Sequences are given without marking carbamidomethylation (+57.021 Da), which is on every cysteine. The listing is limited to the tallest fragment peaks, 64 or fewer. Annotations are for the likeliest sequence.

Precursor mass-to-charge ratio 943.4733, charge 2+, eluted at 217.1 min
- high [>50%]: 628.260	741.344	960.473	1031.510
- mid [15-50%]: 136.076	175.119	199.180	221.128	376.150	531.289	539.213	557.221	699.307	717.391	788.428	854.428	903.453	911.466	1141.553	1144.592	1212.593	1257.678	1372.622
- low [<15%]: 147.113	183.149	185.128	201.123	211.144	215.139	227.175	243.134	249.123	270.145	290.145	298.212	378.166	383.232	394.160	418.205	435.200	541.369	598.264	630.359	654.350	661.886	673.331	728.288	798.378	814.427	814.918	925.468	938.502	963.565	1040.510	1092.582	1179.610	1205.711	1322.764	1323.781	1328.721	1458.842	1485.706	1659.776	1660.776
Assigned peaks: 175.119 y1 +R | 435.200 y3 +ME | 598.264 y4 +Y | 699.307 y5 +T | 798.378 y6 +V | 911.466 y7 +L | 1040.510 y8 +E | 1141.553 y9 +T | 1212.593 y10 +A | 1372.622 y11 +C | 1485.706 y12 +L | 1659.776 y14 +SS | 227.175 b2 +LL | 383.232 b4-H2O | 199.180 a2 | 136.076 imm(Y) | 1660.776 y14 M+1
Putative IDs: {"LLSSLCATELVTYMER": "firm, 99%"}
Modified residues: only the fixed ones
Chemical formula: C81H136N20O27S2
Backbone bonds with an ion: 12 of 15
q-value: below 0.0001
Residues whose order the peaks leave open: M14-E15

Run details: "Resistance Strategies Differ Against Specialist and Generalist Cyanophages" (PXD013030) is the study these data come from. The sample: organism: Synechococcus; treatment: uninfected. Enzyme used for proteolysis: trypsin. Acquisition details: instrument Q Exactive, fragmentation HCD.